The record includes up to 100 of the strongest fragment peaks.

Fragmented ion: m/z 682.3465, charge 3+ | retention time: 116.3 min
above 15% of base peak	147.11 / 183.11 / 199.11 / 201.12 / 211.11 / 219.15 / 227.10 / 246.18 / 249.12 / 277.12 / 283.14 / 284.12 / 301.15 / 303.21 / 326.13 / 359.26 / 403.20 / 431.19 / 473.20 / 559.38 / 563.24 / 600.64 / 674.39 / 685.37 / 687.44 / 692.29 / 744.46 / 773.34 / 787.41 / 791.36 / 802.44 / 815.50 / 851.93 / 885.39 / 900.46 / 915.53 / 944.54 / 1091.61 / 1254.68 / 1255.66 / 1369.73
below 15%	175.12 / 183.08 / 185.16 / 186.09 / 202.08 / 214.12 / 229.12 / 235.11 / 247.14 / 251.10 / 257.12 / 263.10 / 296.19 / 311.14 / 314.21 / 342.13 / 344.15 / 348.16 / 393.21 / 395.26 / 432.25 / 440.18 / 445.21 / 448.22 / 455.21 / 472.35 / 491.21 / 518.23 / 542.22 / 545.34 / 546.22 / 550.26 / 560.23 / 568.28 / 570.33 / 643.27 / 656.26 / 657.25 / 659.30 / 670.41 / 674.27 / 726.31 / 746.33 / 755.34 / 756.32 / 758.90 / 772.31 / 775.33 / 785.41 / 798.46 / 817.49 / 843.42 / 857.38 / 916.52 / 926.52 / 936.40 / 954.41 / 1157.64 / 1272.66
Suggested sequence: EVDFSNVYFEAGQSLLVK
Confidence in the match: confident
Molecular formula: C94H141N21O30 | Calculated monoisotopic mass: 2044.0153 Da | Error: +1.1 ppm | Share of listed intensity explained: 53% | Bond coverage: 15 of 17 | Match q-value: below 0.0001 | Protein: Glutamine ABC transporter (Glutamine-binding lipoprotein) (BATR1942_11435, A0ABM5LZH1) | Protein's organism: Bacillus atrophaeus | Residues the ladder does not order: E1-V2, S5-N6
Fragment assignments: 147.11 -> y1, 186.09 -> GQ internal, 201.12 -> a2, 202.08 -> SN internal, 211.11 -> b2-18, 214.12 -> NV internal, 229.12 -> b2, 235.11 -> FS internal, 246.18 -> y2, 249.12 -> FE-28 internal, 257.12 -> AGQ internal, 263.10 -> DF internal, 277.12 -> FE internal, 283.14 -> YF-28 internal, 296.19 -> SLL-18 internal, 301.15 -> SNV internal, 311.14 -> YF internal, 314.21 -> SLL internal, 326.13 -> b3-18, 344.15 -> b3, 348.16 -> FEA internal, 359.26 -> y3, 440.18 -> YFE internal, 448.22 -> FSNV internal, 472.35 -> y4, 473.20 -> b4-18, 491.21 -> b4, 559.38 -> y5, 560.23 -> b5-18, 670.41 -> y6-17, 674.27 -> b6-18, 687.44 -> y6, 692.29 -> b6, 744.46 -> y7, 773.34 -> b7-18, 791.36 -> b7, 798.46 -> y8-17, 815.50 -> y8, 936.40 -> b8-18, 944.54 -> y9, 954.41 -> b8, 1091.61 -> y10, 1254.68 -> y11
Likely co-fragmented peptide: VFPEGFPDELIQELEKR, 3+, precursor 682.69. Ions: 175.12 -> y1, 247.14 -> b2, 303.21 -> y2, 432.25 -> y3, 545.34 -> y4, 802.44 -> y6, 915.53 -> y7, 1369.73 -> y11

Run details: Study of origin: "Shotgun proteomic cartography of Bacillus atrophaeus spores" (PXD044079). Biological source: Bacillus atrophaeus ATCC 9372. The sample: strain: ATCC 9372; material: spores; extract: SDS-PAGE single band, trypsin digest. Enzyme used for proteolysis: trypsin. Measured on Q Exactive HF.